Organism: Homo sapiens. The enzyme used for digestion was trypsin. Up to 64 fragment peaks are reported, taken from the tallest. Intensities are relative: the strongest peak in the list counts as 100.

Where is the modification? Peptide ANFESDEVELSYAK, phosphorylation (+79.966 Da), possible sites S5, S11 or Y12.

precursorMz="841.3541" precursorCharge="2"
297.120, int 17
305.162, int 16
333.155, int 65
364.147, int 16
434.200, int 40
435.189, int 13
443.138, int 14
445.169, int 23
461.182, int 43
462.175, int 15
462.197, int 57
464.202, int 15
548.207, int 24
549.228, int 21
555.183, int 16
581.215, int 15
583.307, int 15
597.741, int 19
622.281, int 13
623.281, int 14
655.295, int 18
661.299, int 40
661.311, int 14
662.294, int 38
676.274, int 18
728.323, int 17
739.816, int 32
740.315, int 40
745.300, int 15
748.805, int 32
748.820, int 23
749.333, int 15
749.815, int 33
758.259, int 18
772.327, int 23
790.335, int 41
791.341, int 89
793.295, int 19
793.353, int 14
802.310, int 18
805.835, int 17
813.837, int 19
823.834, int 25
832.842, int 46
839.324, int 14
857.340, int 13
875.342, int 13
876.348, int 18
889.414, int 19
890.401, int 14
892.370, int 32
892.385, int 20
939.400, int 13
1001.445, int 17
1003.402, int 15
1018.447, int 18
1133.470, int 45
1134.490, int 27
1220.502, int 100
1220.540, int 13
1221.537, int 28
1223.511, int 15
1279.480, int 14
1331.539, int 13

y3 at 461.182 and b11 at 1221.537 can be explained by Y12 but not by S11. The evidence from y3 at 461.182, y6 at 790.335 and y9 at 1133.470 fits Y12 and not S5. Y12 is the modified position, so the peptide reads ANFESDEVELSY[+79.9663]AK.

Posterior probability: 99%
Fragment matches:
- a3, 305.162
- b3, 333.155
- int. FES, 364.147
- a4, 434.200
- b4-NH3, 445.169
- y3, 461.182
- b4, 462.197
- y4, 548.207
- b5, 549.228
- y5, 661.299
- y12-H2O++, 739.816
- y12-H2O++ isotope, 740.315
- y12++, 748.820
- y6-H2O, 772.327
- y6, 790.335
- b7, 793.295
- y13++, 805.835
- parent-NH3++, 832.842
- b8-NH3, 875.342
- y7, 889.414
- b8, 892.370
- b9-H2O, 1003.402
- y8, 1018.447
- y9, 1133.470
- b10, 1134.490
- y10, 1220.502
- b11, 1221.537
- y11-H2O, 1331.539